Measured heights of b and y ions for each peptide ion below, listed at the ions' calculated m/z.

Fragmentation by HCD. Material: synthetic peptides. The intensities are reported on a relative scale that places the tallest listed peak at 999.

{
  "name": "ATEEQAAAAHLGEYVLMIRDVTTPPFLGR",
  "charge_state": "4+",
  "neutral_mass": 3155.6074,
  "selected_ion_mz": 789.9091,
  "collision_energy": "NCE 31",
  "ions": [[173.092, 290, "b(2)"], [175.119, 150, "y(1)"], [302.135, 90, "b(3)"], [343.703, 300, "y(6)^2"], [394.227, 70, "y(7)^2"], [431.177, 60, "b(4)"], [589.346, 140, "y(5)"], [686.398, 260, "y(6)"], [751.911, 130, "y(13)^2"], [772.084, 160, "y(20)^3"], [787.446, 50, "y(7)"], [795.763, 150, "y(21)^3"], [808.453, 230, "y(14)^2"], [819.442, 170, "y(22)^3"], [843.121, 390, "y(23)^3"], [857.987, 160, "y(15)^2"], [866.800, 529, "y(24)^3"], [909.486, 270, "y(25)^3"], [939.519, 180, "y(16)^2"], [952.501, 300, "y(26)^3"], [995.515, 480, "y(27)^3"], [1004.040, 130, "y(17)^2"], [1032.551, 999, "y(18)^2"], [1089.093, 539, "y(19)^2"], [1157.622, 330, "y(20)^2"], [1193.141, 270, "y(21)^2"], [1228.660, 150, "y(22)^2"], [1264.178, 170, "y(23)^2"], [1299.697, 90, "y(24)^2"]]
}

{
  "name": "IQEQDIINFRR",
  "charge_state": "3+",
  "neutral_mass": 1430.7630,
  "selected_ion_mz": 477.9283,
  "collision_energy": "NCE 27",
  "ions": [[175.119, 20, "y(1)"], [242.150, 110, "b(2)"], [296.669, 10, "y(4)^2"], [353.211, 30, "y(5)^2"], [371.193, 10, "b(3)"], [409.753, 120, "y(6)^2"], [467.267, 70, "y(7)^2"], [531.296, 150, "y(8)^2"], [595.817, 999, "y(9)^2"], [659.847, 599, "y(10)^2"]]
}

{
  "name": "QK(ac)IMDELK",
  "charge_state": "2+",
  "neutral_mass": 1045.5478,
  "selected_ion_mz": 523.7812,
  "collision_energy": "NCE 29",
  "ions": [[147.113, 360, "y(1)"], [260.197, 440, "y(2)"], [299.171, 190, "b(2)"], [374.699, 30, "y(6)^2"], [389.239, 150, "y(3)"], [412.255, 60, "b(3)"], [459.752, 50, "y(7)^2"], [504.266, 350, "y(4)"], [635.307, 819, "y(5)"], [658.323, 20, "b(5)"], [748.391, 999, "y(6)"], [787.365, 50, "b(6)"], [918.496, 90, "y(7)"]]
}

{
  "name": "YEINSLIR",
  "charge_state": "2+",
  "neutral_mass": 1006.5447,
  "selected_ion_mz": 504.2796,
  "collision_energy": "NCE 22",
  "ions": [[175.119, 68, "y(1)"], [288.203, 55, "y(2)"], [293.113, 999, "b(2)"], [358.227, 68, "y(6)^2"], [401.287, 41, "y(3)"], [406.197, 96, "b(3)"], [488.319, 123, "y(4)"], [520.240, 27, "b(4)"], [602.362, 397, "y(5)"], [715.446, 890, "y(6)"], [844.489, 123, "y(7)"]]
}

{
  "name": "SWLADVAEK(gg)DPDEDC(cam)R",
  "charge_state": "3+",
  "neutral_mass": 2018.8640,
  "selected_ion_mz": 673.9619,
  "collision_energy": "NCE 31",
  "ions": [[175.119, 40, "y(1)"], [274.119, 939, "b(2)"], [335.150, 270, "y(2)"], [387.203, 150, "b(3)"], [396.153, 110, "y(6)^2"], [450.177, 70, "y(3)"], [453.667, 10, "y(7)^2"], [458.240, 30, "b(4)"], [573.267, 30, "b(5)"], [574.735, 100, "y(8)^2"], [579.219, 120, "y(4)"], [639.257, 60, "y(9)^2"], [672.335, 10, "b(6)"], [674.775, 180, "y(10)^2"], [694.246, 70, "y(5)"], [724.310, 90, "y(11)^2"], [781.823, 70, "y(12)^2"], [791.299, 999, "y(6)"], [817.342, 190, "y(13)^2"], [843.368, 70, "b(14)^2"], [873.884, 170, "y(14)^2"], [906.326, 440, "y(7)"], [1148.464, 170, "y(8)"], [1277.506, 120, "y(9)"], [1348.543, 100, "y(10)"]]
}

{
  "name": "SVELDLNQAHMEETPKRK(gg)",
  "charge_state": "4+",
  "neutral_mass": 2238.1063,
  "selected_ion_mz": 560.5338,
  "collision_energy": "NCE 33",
  "ions": [[187.108, 889, "b(2)"], [261.156, 80, "y(1)"], [316.150, 220, "b(3)"], [321.706, 160, "y(4)^2"], [372.230, 170, "y(5)^2"], [423.884, 40, "y(9)^3"], [436.751, 50, "y(6)^2"], [490.249, 50, "y(11)^3"], [501.272, 60, "y(7)^2"], [528.263, 180, "y(12)^3"], [565.958, 180, "y(13)^3"], [566.793, 190, "y(8)^2"], [604.300, 180, "y(14)^3"], [635.322, 500, "y(9)^2"], [641.995, 120, "y(15)^3"], [670.841, 569, "y(10)^2"], [734.870, 340, "y(11)^2"], [743.452, 210, "y(5)"], [791.891, 989, "y(12)^2"], [848.433, 500, "y(13)^2"], [872.495, 140, "y(6)"], [905.947, 999, "y(14)^2"], [911.936, 70, "b(16)^2"], [962.489, 80, "y(15)^2"], [1001.537, 230, "y(7)"], [1132.578, 300, "y(8)"], [1269.637, 140, "y(9)"], [1340.674, 60, "y(10)"]]
}

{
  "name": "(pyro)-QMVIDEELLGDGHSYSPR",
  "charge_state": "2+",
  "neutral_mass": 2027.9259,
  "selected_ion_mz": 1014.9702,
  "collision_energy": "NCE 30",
  "ions": [[175.119, 40, "y(1)"], [243.080, 10, "b(2)"], [272.172, 190, "y(2)"], [342.148, 310, "b(3)"], [359.204, 200, "y(3)"], [455.232, 390, "b(4)"], [488.218, 60, "y(9)^2"], [522.267, 110, "y(4)"], [544.760, 60, "y(10)^2"], [570.259, 290, "b(5)"], [601.302, 90, "y(11)^2"], [609.299, 240, "y(5)"], [665.823, 60, "y(12)^2"], [699.302, 270, "b(6)"], [730.344, 150, "y(13)^2"], [746.358, 90, "y(6)"], [787.858, 120, "y(14)^2"], [803.379, 420, "y(7)"], [828.344, 280, "b(7)"], [844.400, 90, "y(15)^2"], [893.934, 20, "y(16)^2"], [918.406, 150, "y(8)"], [941.428, 90, "b(8)"], [975.428, 999, "y(9)"], [1054.513, 20, "b(9)"], [1088.512, 509, "y(10)"], [1201.596, 260, "y(11)"], [1330.639, 160, "y(12)"], [1420.641, 40, "b(13)"], [1459.681, 80, "y(13)"], [1507.673, 20, "b(14)"], [1574.708, 180, "y(14)"], [1670.737, 20, "b(15)"], [1687.792, 20, "y(15)"], [1757.769, 20, "b(16)"]]
}

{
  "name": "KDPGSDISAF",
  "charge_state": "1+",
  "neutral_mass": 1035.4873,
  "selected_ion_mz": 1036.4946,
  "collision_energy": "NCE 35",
  "ions": [[166.086, 50, "y(1)"], [237.123, 40, "y(2)"], [244.129, 300, "b(2)"], [324.155, 50, "y(3)"], [341.182, 40, "b(3)"], [398.203, 100, "b(4)"], [437.239, 20, "y(4)"], [485.235, 150, "b(5)"], [600.262, 539, "b(6)"], [696.320, 20, "y(7)"], [713.346, 370, "b(7)"], [793.373, 999, "y(8)"], [800.378, 160, "b(8)"], [871.416, 180, "b(9)"], [908.400, 30, "y(9)"]]
}

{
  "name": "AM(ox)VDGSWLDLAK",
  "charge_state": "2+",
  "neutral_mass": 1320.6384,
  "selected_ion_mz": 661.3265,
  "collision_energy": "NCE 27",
  "ions": [[147.113, 60, "y(1)"], [218.150, 90, "y(2)"], [219.080, 839, "b(2)"], [318.148, 130, "b(3)"], [331.234, 70, "y(3)"], [433.175, 70, "b(4)"], [446.261, 110, "y(4)"], [490.197, 10, "b(5)"], [559.345, 70, "y(5)"], [577.229, 20, "b(6)"], [625.808, 80, "y(11)^2"], [745.424, 110, "y(6)"], [832.456, 70, "y(7)"], [876.392, 10, "b(8)"], [889.478, 320, "y(8)"], [991.419, 10, "b(9)"], [1004.505, 649, "y(9)"], [1103.573, 999, "y(10)"]]
}

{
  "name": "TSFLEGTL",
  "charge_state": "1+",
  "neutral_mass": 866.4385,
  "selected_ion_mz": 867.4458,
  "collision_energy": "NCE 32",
  "ions": [[132.102, 59, "y(1)"], [189.087, 137, "b(2)"], [290.171, 98, "y(3)"], [336.155, 999, "b(3)"], [419.214, 137, "y(4)"], [449.239, 431, "b(4)"], [532.298, 137, "y(5)"], [578.282, 176, "b(5)"]]
}

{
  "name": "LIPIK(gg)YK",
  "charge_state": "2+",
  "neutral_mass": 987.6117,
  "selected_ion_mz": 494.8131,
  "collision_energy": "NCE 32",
  "ions": [[147.113, 180, "y(1)"], [227.175, 140, "b(2)"], [310.176, 60, "y(2)"], [381.729, 999, "y(5)^2"], [438.271, 90, "y(6)^2"], [552.314, 539, "y(3)"], [665.398, 230, "y(4)"], [762.451, 969, "y(5)"], [875.535, 60, "y(6)"]]
}

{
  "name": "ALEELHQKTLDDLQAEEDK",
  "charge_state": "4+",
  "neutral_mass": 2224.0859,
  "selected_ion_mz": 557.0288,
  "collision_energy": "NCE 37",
  "ions": [[147.113, 400, "y(1)"], [185.128, 500, "b(2)"], [262.140, 659, "y(2)"], [314.171, 120, "b(3)"], [391.182, 280, "y(3)"], [443.214, 110, "b(4)"], [520.225, 310, "y(4)"], [525.783, 40, "b(9)^2"], [556.298, 40, "b(5)"], [557.272, 100, "y(14)^3"], [569.297, 40, "b(15)^3"], [582.325, 60, "b(10)^2"], [591.262, 999, "y(5)"], [639.838, 150, "b(11)^2"], [693.357, 120, "b(6)"], [697.352, 210, "b(12)^2"], [719.321, 230, "y(6)"], [821.415, 130, "b(7)"], [832.405, 60, "y(7)"], [947.432, 60, "y(8)"], [949.510, 60, "b(8)"], [1062.459, 60, "y(9)"], [1175.543, 20, "y(10)"]]
}

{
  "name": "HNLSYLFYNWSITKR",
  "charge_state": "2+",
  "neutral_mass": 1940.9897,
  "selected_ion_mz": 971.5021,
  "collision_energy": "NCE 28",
  "ions": [[175.119, 330, "y(1)"], [252.109, 999, "b(2)"], [365.193, 400, "b(3)"], [404.262, 220, "y(3)"], [452.225, 290, "b(4)"], [615.289, 280, "b(5)"], [728.373, 370, "b(6)"], [790.457, 190, "y(6)"], [875.441, 190, "b(7)"], [902.973, 340, "y(14)^2"], [904.500, 240, "y(7)"], [1067.563, 420, "y(8)"], [1214.632, 689, "y(9)"], [1327.716, 430, "y(10)"], [1490.779, 210, "y(11)"], [1577.811, 440, "y(12)"], [1690.895, 360, "y(13)"]]
}